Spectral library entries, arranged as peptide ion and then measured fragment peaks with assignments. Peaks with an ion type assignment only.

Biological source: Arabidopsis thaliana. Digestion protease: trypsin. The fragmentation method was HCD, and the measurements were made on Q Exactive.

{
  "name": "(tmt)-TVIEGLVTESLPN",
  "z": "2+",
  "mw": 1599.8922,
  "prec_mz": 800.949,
  "mz": [133.061, 213.087, 230.113, 230.169, 331.217, 430.287, 543.371, 729.433, 814.528, 842.515, 941.584, 1240.688],
  "rel_int": [14, 25, 100, 94, 6, 13, 16, 51, 16, 54, 26, 13],
  "ann": ["y1", "y2-NH3", "y2", "intact tag", "b1", "b2", "b3", "b5", "a6", "b6", "b7", "b10-H2O"]
}
Conf.: high, 99%